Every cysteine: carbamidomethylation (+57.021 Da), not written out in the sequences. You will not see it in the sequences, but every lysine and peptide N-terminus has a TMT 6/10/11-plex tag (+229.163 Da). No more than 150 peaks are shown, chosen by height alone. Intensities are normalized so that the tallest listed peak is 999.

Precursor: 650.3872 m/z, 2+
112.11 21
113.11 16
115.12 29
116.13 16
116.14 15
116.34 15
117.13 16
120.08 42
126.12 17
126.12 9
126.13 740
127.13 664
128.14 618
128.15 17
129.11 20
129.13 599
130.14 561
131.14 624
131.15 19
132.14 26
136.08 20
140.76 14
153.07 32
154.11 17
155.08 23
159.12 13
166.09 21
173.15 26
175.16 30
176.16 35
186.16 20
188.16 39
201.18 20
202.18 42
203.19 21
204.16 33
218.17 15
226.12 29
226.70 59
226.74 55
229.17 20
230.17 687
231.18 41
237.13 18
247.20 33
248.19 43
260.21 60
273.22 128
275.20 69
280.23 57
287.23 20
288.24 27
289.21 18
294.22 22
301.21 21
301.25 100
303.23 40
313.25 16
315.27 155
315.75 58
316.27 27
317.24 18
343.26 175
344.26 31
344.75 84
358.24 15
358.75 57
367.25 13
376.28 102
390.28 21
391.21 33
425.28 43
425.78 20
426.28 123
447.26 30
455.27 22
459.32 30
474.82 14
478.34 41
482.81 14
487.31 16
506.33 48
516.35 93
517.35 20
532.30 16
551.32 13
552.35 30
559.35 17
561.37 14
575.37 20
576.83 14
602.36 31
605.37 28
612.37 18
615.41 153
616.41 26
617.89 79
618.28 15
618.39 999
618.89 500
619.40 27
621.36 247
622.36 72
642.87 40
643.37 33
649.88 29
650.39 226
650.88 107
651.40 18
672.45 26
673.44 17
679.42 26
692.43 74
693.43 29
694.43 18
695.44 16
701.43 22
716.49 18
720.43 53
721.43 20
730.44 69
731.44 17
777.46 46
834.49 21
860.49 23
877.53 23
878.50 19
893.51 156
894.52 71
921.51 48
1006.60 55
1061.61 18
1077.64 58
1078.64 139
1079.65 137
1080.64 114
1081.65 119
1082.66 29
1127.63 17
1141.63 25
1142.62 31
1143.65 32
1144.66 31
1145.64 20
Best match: IYDVGM[+15.9949]K
How sure: 90%
Monoisotopic mass: 1298.7310 Da | Error: +22.2 ppm | Matched intensity: 71% | Bond coverage: 6 of 6 | Observed mass: 1298.760 Da | Residues whose order the peaks leave open: none
Identified fragments:
y1: 376.28
y4: 679.42
b1: 343.26
b2: 506.33
b3: 621.36
b4: 720.43
b5: 777.46
y2-CH4SO: 459.32
y3-CH4SO: 516.35
y4-CH4SO: 615.41
y5-CH4SO: 730.44
y6-CH4SO: 893.51
b6-CH4SO: 860.49
a1: 315.27
a2: 478.34
a4: 692.43
parent-CH4SO 2+: 618.39
parent 2+: 650.39
imm. Y: 136.08
tag ion: 230.17
tag reporter: 126.12
tag reporter: 126.12
tag reporter: 126.13
tag reporter: 127.13
tag reporter: 128.14
tag reporter: 129.13
tag reporter: 130.14
tag reporter: 131.14
tag reporter iso1: 132.14
tag ion iso1: 231.18
a1 iso1: 316.27
b1 iso1: 344.26
y3-CH4SO iso1: 517.35
y4-CH4SO iso1: 616.41
parent-CH4SO 2+ iso1: 618.89
parent-CH4SO 2+ iso2: 619.40
b3 iso1: 622.36
parent 2+ iso1: 650.88
a4 iso1: 693.43
a4 iso2: 694.43
a4 iso3: 695.44
b4 iso1: 721.43
y5-CH4SO iso1: 731.44
y6-CH4SO iso1: 894.52

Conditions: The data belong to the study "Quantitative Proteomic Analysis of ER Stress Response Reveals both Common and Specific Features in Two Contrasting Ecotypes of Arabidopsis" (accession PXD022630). Sample from Arabidopsis thaliana. Conditions of this sample: material: whole seedlings. The protease used was trypsin. The fragmentation method was HCD, and the measurements were made on Q Exactive.